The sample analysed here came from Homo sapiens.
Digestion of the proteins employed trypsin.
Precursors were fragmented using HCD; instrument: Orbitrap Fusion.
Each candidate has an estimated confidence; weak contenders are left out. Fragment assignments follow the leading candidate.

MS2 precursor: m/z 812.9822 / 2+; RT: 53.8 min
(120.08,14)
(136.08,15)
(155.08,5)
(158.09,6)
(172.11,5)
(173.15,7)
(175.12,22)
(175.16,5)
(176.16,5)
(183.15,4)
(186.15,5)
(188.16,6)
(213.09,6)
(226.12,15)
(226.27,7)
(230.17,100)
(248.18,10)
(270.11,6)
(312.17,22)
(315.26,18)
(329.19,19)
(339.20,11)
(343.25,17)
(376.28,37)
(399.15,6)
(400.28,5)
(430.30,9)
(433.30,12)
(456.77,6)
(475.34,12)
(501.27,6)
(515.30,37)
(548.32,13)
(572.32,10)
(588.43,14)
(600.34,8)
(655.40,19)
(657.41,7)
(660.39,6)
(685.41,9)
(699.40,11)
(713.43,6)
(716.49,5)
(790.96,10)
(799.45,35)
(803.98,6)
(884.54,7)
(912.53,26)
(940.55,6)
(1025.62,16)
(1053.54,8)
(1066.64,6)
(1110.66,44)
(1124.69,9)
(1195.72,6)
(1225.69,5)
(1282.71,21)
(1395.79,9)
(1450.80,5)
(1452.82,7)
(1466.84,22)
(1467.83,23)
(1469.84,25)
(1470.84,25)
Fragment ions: 175.12: y1 +R, 329.19: y3 +PG, 600.34: y6 +VAT, 713.43: y7 +I, 940.55: y9 +NI, 1110.66: y11 +GI, 1225.69: y12 +N(+0.98), 1282.71: y13 +G, 343.25: b1 +(+229.16)-L, 515.30: b3 +GN(+0.98), 572.32: b4 +G, 685.41: b5 +I, 799.45: b6 +N, 912.53: b7 +I, 1025.62: b8 +I, 1124.69: b9 +V, 1195.72: b10 +A, 158.09: y1-NH3, 312.17: y3-NH3, 315.26: a1, 657.41: a5, 884.54: a7, 803.98: precursor-H2O++, 155.08: int. PG, 230.17: whole tag
Candidates: {"(+229.16)-LGN(+0.98)GINIIVATPGR": 0.99}
Modifications: a TMT 6/10/11-plex tag on the N-terminus and deamidation on N3
Cleavages seen: 12 of 13
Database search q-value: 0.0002
Protein match: ATP-dependent RNA helicase DDX18 (DDX18, Q9NVP1)
Protein positions: 298-311
Order taken from the database: P12-G13